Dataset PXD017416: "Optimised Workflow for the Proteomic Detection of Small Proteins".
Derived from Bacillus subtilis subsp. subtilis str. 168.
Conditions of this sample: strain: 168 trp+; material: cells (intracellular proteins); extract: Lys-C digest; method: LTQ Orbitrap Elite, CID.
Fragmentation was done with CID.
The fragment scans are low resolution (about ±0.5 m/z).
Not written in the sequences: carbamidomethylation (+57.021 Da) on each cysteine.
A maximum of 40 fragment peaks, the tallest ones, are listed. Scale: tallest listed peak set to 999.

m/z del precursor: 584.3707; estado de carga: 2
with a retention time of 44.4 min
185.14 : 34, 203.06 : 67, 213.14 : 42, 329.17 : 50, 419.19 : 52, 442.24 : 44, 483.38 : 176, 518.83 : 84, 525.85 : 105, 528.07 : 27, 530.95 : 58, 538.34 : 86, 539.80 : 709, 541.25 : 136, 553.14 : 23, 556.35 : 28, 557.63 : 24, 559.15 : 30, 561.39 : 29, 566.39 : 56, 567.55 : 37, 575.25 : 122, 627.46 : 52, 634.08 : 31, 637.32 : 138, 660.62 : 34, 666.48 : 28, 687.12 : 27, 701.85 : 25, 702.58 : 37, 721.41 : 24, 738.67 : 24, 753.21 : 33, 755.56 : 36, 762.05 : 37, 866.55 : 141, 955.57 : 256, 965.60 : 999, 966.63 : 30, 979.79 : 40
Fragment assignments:
965.60 b9
539.80 b10 2+
955.57 y9
483.38 b9 2+
866.55 b8
541.25 b5
575.25 precursor-H2O 2+
525.85 y10-H2O 2+
203.06 y2
627.46 y6
213.14 b2
755.56 y7
966.63 b9 M+1
Peptide: VISLKPDLVLA
P(correct): 99%
Elemental formula: C55H98N12O15
Calculated monoisotopic mass: 1166.7275 Da
Share of listed intensity explained: 72%
Bonds covered: 6 of 10
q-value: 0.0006
Organism: Bacillus subtilis
Neutral mass: 1166.727 Da